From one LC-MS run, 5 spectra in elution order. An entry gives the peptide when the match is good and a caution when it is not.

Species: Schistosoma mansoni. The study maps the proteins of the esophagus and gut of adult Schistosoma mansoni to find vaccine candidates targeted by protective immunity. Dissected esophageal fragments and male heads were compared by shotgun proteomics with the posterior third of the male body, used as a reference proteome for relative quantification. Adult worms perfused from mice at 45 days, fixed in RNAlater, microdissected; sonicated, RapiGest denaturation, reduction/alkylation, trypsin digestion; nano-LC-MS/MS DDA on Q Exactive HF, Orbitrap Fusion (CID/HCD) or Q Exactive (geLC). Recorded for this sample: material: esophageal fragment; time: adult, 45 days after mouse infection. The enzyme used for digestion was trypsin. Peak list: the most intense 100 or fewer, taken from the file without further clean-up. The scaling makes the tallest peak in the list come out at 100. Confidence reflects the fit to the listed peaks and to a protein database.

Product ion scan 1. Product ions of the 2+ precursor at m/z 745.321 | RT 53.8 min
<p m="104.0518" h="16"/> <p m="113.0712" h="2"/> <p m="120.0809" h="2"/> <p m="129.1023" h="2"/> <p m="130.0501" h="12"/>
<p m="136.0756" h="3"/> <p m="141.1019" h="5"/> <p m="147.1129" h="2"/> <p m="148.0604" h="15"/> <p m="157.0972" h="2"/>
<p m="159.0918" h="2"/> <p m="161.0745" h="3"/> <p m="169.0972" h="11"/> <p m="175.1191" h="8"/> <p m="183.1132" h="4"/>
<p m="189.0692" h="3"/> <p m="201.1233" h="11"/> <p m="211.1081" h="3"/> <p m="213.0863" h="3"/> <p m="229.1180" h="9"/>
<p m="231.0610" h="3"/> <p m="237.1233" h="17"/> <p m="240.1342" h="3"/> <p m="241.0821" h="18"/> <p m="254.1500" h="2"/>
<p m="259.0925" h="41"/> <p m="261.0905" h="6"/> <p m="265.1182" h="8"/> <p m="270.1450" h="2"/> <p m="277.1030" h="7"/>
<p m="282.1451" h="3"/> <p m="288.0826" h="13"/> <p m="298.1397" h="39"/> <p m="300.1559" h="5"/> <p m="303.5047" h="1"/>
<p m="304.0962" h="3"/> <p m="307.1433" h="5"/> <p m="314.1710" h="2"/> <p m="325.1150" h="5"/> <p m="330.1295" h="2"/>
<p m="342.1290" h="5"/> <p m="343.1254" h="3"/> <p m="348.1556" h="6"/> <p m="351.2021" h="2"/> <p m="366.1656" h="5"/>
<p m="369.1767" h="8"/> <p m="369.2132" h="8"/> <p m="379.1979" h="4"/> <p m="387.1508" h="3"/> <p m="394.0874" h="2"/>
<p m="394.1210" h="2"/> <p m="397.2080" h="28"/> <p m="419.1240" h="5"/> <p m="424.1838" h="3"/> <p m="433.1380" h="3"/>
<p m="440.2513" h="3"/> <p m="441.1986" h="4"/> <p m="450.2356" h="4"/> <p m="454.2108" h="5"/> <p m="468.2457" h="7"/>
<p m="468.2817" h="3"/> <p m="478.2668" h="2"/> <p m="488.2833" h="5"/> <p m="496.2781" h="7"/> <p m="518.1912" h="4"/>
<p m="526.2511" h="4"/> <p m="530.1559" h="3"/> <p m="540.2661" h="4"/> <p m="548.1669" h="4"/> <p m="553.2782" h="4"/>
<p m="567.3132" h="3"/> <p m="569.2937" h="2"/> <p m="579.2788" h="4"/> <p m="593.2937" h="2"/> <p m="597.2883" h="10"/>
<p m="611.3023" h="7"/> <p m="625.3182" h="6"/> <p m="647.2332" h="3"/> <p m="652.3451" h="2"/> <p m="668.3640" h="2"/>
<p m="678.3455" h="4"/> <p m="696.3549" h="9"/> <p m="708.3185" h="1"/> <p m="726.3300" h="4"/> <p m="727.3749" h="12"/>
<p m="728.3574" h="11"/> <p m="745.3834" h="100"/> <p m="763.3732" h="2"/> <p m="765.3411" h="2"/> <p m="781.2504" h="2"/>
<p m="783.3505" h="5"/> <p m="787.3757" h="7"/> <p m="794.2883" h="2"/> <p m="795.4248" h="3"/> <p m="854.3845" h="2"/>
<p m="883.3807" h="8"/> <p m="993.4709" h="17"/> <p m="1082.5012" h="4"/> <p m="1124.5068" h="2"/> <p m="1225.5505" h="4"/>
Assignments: 259.0925 y2-H2O, 298.1397 int PAE, 397.2080 b4, 104.0518 Imm-M, 148.0604 y1, 288.0826 int DDG, 130.0501 y1-H2O, 201.1233 a2, 597.2883 b6, 229.1180 b2, 696.3549 b7, 369.2132 a4, 369.1767 int APAE, 611.3023 int PAEVVD, 468.2457 b5, 496.2781 int PAEVV, 277.1030 y2, 419.1240 int DDGM, 300.1559 b3, 678.3455 b7-H2O, 379.1979 b4-H2O, 579.2788 b6-H2O, 1082.5012 b11, 450.2356 b5-H2O, 282.1451 b3-H2O, 304.0962 int DGM, 440.2513 a5, 240.1342 int APA, 387.1508 int VDDG, 211.1081 b2-H2O, 433.1380 int DGME, 795.4248 b8, 794.2883 y7, 314.1710 int VVD, 330.1295 int VDD, 569.2937 a6, 668.3640 a7
Suggested sequence: EVAPAEVVDDGMEE
ID confidence: 99%
Matched intensity: 45%

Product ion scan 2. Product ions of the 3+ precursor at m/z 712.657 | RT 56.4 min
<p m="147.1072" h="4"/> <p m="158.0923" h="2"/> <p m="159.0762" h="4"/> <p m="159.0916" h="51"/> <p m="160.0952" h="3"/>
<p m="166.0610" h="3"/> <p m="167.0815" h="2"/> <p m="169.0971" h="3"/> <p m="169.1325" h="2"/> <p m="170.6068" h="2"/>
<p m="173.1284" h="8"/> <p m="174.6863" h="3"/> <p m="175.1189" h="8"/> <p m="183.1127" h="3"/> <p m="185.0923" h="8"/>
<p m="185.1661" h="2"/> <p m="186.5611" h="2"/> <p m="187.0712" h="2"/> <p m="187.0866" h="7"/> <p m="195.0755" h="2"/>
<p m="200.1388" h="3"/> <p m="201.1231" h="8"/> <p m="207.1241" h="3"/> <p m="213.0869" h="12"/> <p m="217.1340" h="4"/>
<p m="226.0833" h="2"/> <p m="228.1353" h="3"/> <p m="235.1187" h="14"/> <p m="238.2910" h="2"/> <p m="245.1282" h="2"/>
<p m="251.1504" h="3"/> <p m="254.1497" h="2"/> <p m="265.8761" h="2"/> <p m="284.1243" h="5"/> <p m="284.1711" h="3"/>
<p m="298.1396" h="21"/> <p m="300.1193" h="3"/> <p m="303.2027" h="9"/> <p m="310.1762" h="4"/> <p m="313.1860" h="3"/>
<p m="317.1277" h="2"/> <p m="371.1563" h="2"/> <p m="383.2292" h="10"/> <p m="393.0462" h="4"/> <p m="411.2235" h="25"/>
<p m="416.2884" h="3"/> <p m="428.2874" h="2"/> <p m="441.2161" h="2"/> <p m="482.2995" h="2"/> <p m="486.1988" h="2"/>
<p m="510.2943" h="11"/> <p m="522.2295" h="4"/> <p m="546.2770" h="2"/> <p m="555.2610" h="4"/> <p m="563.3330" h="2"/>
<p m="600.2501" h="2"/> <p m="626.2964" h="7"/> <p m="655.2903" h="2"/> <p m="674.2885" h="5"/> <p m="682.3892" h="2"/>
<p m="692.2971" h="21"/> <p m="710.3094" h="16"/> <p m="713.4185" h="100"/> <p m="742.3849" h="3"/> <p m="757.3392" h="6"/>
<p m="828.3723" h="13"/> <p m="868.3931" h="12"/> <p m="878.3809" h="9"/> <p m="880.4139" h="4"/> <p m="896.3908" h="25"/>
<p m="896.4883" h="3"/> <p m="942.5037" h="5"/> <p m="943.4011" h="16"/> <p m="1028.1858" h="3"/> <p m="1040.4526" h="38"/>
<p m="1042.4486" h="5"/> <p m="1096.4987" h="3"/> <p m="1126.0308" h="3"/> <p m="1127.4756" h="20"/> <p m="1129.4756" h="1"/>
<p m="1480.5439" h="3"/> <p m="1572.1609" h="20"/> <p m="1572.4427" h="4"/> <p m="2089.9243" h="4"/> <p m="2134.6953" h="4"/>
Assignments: 159.0916 Imm-W, 1040.4526 y9, 896.3908 b8, 692.2971 b7-H2O, 1127.4756 y10, 710.3094 b7, 943.4011 y8, 235.1187 b2, 828.3723 y7, 868.3931 a8, 213.0869 int PD, 878.3809 b8-H2O, 185.0923 int SP, 201.1231 int LS, 173.1284 int LS-CO, 626.2964 y5, 757.3392 y6, 284.1243 int PDA, 555.2610 y4, 159.0762 int SA, 310.1762 y2, 522.2295 b5, 300.1193 int SPD, 1096.4987 b10, 183.1127 int LS-H2O, 160.0952 Imm-W isotope, 207.1241 a2, 441.2161 y3, 371.1563 int SPDA, 317.1277 int MAN, 486.1988 int PDAMA, 167.0815 int SP-H2O, 187.0712 int DA
Suggested sequence: PHSAESTWLSPDAMANMYK
ID confidence: 99%
Matched intensity: 50%

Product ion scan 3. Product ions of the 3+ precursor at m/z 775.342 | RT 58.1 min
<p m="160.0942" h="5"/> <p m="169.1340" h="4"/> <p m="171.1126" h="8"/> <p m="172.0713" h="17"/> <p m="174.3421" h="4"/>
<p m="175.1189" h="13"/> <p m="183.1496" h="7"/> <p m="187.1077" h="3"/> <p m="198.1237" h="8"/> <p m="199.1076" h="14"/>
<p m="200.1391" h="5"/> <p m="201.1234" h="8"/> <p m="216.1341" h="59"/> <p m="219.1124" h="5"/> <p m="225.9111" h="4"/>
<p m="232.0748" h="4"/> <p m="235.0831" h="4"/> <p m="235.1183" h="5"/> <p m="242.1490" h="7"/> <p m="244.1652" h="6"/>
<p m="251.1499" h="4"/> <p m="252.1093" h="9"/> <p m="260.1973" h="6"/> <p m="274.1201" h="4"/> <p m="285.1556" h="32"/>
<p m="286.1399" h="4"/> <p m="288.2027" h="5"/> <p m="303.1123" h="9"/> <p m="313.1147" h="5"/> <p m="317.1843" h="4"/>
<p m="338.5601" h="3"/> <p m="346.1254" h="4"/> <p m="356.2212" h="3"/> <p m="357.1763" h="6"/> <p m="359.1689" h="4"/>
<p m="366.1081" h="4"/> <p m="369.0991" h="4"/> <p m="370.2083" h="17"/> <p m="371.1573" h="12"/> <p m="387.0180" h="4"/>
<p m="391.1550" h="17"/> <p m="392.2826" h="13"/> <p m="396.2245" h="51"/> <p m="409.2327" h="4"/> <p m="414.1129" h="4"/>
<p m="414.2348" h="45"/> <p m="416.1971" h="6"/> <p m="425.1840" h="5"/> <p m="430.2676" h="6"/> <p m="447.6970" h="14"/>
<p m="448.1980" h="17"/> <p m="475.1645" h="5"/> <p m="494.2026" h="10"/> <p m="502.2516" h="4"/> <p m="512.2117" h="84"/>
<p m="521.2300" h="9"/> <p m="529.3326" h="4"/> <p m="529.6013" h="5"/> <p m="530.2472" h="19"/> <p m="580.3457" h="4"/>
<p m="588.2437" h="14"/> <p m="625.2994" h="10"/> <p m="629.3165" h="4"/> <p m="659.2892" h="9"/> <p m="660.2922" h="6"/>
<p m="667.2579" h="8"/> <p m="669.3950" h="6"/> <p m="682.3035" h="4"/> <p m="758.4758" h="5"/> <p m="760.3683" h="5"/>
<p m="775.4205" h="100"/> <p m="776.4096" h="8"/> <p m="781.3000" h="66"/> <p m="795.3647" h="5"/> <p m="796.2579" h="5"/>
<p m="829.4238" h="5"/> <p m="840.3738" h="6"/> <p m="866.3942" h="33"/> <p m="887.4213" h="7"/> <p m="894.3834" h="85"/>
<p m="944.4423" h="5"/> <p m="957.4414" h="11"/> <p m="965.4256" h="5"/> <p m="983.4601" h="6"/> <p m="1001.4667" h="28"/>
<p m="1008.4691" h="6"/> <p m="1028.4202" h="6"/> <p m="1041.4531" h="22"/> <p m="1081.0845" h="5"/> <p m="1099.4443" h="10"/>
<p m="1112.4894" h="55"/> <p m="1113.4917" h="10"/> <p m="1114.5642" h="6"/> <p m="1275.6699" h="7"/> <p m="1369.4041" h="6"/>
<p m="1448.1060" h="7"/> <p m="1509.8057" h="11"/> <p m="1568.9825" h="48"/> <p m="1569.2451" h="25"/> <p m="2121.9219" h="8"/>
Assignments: 894.3834 b7, 512.2117 y4, 781.3000 b6, 216.1341 y2-H3PO4, 1112.4894 b9, 414.2348 y4-H3PO4, 866.3942 a7, 1001.4667 y10-H3PO4, 1041.4531 b8, 391.1550 b6++, 447.6970 b7++, 199.1076 int PT, 371.1573 b3-H2O, 1099.4443 y10, 494.2026 y4-H2O, 625.2994 y5, 1113.4917 b9 isotope, 252.1093 b2, 303.1123 int C[Carbamidomethyl]AA, 521.2300 b8++, 667.2579 b5, 171.1126 int LG, 242.1490 int ALG, 1114.5642 y11-H3PO4, 669.3950 y7-H3PO4, 357.1763 int ALGD, 416.1971 int C[Carbamidomethyl]AAL, 944.4423 y9-H3PO4, 219.1124 int FA, 829.4238 y8-H3PO4, 286.1399 int LGD, 317.1843 y3-H3PO4, 232.0748 int C[Carbamidomethyl]A, 235.0831 b2-NH3, 366.1081 int PTS[Phospho]
Suggested sequence: HNHYDNIFALGDC[Carbamidomethyl]AALPTS[Phospho]K
ID confidence: 98%
Matched intensity: 51%
Species: Schistosoma mansoni

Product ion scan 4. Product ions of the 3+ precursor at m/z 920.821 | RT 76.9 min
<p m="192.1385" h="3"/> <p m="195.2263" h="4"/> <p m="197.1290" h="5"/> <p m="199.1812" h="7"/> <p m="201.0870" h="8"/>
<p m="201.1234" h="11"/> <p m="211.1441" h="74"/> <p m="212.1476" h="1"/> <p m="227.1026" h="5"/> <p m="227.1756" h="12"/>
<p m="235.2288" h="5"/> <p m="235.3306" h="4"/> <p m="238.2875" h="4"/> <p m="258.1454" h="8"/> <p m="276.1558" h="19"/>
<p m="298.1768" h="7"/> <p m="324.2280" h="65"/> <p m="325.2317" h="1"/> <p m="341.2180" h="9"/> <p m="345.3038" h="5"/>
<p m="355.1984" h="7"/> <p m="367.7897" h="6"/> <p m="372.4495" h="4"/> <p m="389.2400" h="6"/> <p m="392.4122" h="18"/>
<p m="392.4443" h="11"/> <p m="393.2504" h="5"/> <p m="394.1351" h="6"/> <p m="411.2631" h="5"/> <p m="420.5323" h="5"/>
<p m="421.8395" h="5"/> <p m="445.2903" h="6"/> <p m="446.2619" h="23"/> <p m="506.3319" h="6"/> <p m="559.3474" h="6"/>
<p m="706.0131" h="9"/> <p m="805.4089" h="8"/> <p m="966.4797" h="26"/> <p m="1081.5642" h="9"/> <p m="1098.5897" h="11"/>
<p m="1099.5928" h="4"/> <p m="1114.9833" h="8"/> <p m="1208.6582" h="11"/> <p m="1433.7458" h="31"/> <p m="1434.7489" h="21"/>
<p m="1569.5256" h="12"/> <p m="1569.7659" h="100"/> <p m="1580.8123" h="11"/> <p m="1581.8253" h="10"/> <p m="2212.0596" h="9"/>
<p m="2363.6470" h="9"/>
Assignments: 324.2280 int IPI, 1433.7458 y12, 966.4797 y8, 446.2619 y4, 1434.7489 y12 isotope, 276.1558 y2, 1580.8123 y13, 201.1234 b2, 1581.8253 y13 isotope, 341.2180 int LIN, 258.1454 y2-H2O, 298.1768 b3, 355.1984 int PEK, 389.2400 y3, 559.3474 y5, 506.3319 b5-H2O, 393.2504 b4-H2O, 411.2631 b4, 325.2317 int IPI isotope
Suggested sequence: SIPILINNAGADFPEKIYDELGIEK picked at isotope +1
ID confidence: 75%
Other candidates: SIPILINN[Deamidated]AGADFPEKIYDELGIEK [5%]; SIPILIN[Deamidated]NAGADFPEKIYDELGIEK [5%]
The 1 Da shift has two readings: isotope or deamidation.

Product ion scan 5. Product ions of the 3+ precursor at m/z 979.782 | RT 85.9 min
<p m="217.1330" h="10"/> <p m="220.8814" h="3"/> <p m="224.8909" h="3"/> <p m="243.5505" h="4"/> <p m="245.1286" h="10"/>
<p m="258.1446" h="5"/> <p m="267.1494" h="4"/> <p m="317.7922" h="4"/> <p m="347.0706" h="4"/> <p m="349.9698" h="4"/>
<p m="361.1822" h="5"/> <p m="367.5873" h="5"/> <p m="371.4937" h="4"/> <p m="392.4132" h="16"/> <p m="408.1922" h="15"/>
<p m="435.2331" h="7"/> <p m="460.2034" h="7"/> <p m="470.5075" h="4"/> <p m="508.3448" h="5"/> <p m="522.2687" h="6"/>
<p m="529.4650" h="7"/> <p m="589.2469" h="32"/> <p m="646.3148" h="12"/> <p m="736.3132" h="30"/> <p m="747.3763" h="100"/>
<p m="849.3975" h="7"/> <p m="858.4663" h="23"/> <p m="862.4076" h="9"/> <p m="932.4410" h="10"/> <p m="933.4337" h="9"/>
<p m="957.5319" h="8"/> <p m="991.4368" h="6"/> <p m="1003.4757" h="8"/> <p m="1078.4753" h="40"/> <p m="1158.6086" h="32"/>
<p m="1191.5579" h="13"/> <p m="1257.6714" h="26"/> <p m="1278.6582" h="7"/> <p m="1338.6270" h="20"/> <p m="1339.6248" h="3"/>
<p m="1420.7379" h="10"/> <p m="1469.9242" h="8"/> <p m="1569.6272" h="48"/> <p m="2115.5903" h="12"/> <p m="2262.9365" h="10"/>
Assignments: 747.3763 y6, 1078.4753 y9, 589.2469 b5, 736.3132 b6, 1338.6270 y11, 1191.5579 y10, 932.4410 b8-H2O, 862.4076 y7, 1003.4757 b9-H2O, 435.2331 y3, 849.3975 b7, 460.2034 b4, 991.4368 y8, 522.2687 y4, 258.1446 b2, 1339.6248 y11 isotope
Suggested sequence: [Carbamidomethyl]-ISSDEFLTAWNDYFLSEDPQSPYR
ID confidence: 70%
Other candidates: none of these [30%]